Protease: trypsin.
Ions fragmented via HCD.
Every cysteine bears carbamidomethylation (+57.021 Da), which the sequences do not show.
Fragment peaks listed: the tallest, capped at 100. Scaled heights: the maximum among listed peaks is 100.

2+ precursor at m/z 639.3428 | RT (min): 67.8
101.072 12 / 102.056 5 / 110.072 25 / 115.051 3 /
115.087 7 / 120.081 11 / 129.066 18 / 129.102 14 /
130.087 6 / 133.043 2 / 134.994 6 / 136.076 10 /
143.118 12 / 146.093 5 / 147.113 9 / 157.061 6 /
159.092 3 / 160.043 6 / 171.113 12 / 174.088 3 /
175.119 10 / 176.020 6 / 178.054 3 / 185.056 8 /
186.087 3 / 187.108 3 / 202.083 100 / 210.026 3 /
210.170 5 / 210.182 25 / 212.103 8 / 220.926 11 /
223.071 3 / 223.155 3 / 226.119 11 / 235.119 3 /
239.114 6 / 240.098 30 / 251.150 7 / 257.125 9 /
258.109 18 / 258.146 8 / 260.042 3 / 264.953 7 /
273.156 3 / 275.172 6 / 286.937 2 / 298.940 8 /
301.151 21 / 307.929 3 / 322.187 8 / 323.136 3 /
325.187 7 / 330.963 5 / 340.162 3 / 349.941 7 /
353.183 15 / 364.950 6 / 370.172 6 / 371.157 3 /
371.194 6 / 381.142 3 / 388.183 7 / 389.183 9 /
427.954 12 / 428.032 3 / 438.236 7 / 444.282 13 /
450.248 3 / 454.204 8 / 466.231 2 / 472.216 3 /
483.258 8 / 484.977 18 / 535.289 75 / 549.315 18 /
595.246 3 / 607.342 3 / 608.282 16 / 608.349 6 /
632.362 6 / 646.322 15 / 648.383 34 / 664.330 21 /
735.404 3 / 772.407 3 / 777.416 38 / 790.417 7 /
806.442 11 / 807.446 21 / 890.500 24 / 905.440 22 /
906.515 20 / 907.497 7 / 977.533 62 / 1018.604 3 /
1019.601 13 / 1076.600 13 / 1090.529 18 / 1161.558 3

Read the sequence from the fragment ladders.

The neutral mass calculated from the precursor m/z 639.3428 and charge 2+ is 1276.671 Da.

y ladder, read from the C-terminal end, beginning with water plus a proton (19.018):
y1 147.113: +128.095 = K
y2 275.172: +128.059 = Q
y3 438.236: +163.064 = Y
y4 535.289: +97.053 = P
y5 664.330: +129.041 = E
y6 777.416: +113.086 = L/I
y7 890.500: +113.084 = L/I
y8 977.533: +87.033 = S
y9 1076.600: +99.067 = V
Whole peptide (MH+) minus the last y ion: 201.08 = possibly N + S

From the N-terminus, the b series, with one proton (1.007) as its origin:
b2 202.083: +201.076 = possibly N + S
b3 301.151: +99.068 = V
b4 388.183: +87.032 = S

The steps fix [201.076]VSLLEPYQK, where a mass stands for residues that they leave open. Any L could be I.

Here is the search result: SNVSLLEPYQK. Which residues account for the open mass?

SN weighs 201.075, for the gap of 201.076.
The peptide's calculated mass is 1276.666 Da.

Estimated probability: 99%
What each peak is: b2 202.083 | y4 535.289 | y8 977.533 | y6 777.416 | y7 890.500 | y5 664.330 | b3 301.151 | y5-H2O 646.322 | y1-H2O 129.102 | y9 1076.600 | Imm-Q 101.072 | Imm-Y 136.076 | y1 147.113 | int(PYQ) 389.183 | b2-NH3 185.056 | y2-NH3 258.146 | b5-H2O 483.258 | b4 388.183 | y3 438.236 | b4-H2O 370.172 | y2 275.172 | y1-NH3 130.087 | Imm-E 102.056 | a2 174.088 | b4-NH3 371.157 | a3 273.156
Apparently also in the isolation window: EQIVAQYPSLK, charge 2, m/z 638.36; its peaks: b2 258.109 | b3 371.194 | y4 444.282 | y5 607.342 | y6 735.404 | y7 806.442